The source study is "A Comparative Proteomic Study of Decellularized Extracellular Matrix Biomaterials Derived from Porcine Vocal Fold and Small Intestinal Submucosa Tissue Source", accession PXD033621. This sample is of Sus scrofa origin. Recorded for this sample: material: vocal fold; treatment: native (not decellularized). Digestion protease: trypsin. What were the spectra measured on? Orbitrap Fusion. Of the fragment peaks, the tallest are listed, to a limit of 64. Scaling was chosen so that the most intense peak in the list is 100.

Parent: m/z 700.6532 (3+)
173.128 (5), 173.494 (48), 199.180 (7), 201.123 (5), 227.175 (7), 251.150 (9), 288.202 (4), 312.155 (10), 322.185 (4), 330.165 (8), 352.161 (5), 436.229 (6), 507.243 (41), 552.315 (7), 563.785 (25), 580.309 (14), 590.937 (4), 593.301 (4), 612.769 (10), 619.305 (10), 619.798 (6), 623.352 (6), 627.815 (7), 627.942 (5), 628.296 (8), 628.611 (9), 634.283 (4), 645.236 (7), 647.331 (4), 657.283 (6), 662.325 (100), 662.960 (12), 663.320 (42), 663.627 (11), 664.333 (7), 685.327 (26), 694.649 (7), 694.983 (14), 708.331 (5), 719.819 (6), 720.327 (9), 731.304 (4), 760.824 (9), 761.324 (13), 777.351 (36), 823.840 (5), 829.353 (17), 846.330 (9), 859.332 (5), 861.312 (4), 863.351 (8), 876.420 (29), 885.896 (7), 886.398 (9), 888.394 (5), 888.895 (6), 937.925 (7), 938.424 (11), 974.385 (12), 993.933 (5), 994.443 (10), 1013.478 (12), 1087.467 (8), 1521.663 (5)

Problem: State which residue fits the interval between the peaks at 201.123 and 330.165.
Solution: Between the peaks lies a gap of 129.042, matching glutamate (E), for which the residue mass is 129.043.

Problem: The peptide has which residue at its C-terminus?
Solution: Arginine (R)

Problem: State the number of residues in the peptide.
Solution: The peptide is 17 residues long.

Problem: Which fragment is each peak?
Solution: 322.185 = y2, 436.229 = y3, 662.325 = y5, 777.351 = y6, 876.420 = y7, 1013.478 = y8, 507.243 = y8++, 563.785 = y9++, 627.815 = y10++, 685.327 = y11++, 760.824 = y12++, 829.353 = y13++, 885.896 = y14++, 590.937 = y14+++, 993.933 = y16++, 662.960 = y16+++, 201.123 = b2, 330.165 = b3, 580.309 = b5, 731.304 = b6, 846.330 = b7, 974.385 = b8, 1087.467 = b9, 612.769 = b10++, 719.819 = b12++, 619.305 = y10-NH3++, 312.155 = b3-H2O, 173.128 = a2, 552.315 = a5, 694.649 = precursor-H2O+++, 694.983 = precursor-NH3+++, 251.150 = int LH, 352.161 = int HVD, 720.327 = b12++ iso1, 761.324 = y12++ iso1, 886.398 = y14++ iso1, 994.443 = y16++ iso1

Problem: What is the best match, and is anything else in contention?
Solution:
1. LSELHC(+47.98)DQLHVDPENFR - 0.90